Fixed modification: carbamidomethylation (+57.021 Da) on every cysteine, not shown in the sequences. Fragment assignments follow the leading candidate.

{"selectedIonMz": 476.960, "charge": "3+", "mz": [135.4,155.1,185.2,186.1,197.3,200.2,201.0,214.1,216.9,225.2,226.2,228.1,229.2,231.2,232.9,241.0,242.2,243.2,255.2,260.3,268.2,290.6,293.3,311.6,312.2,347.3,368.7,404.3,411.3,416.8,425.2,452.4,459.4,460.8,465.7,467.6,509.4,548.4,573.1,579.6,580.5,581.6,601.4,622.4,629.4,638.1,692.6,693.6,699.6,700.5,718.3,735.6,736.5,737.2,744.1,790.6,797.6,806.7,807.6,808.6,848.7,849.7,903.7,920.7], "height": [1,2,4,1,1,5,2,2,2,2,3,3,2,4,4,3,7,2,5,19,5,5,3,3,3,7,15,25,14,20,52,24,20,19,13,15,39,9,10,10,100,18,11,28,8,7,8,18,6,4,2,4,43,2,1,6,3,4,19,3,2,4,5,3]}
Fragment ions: y5 at 580.5, b7 2+ at 425.2, b6 at 736.5, b4 at 509.4, b5 at 622.4, y7 2+ at 404.3, y8 2+ at 460.8, y7 at 807.6, y6 at 693.6, b6 2+ at 368.7, b11 2+ at 638.1, y6 2+ at 347.3, y8-NH3 at 903.7, y2 at 268.2, b4 2+ at 255.2, y8 at 920.7, y7 M+1 at 808.6, y1 at 155.1
Putative peptide: R(+10.01)NEVLNIVNVLK(+8.01), probability 99%
Modified residues: a heavy SILAC label on R1 and a heavy SILAC label on K12
Chemical formula: C50[13C]12H111N13[15N]6O18
Monoisotopic mass: 1427.8579 Da
From protein: Aminotransferase (NWMN_0919, A0A0H3K7A7)
Neutral mass: 1427.858 Da
Residues the ladder does not order: R1-V4, V8-V10

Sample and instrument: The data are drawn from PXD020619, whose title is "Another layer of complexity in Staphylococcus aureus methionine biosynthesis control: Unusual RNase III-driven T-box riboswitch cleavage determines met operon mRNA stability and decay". Sample from Staphylococcus aureus subsp. aureus str. Newman. Experimental condition: strain: Newman; material: cells; medium: chemically defined medium without methionine; treatment: methionine addition after methionine deprivation; dose: 10 mM methionine. The protein sample was treated with trypsin for digestion. Fragment m/z values are accurate only to about 0.5.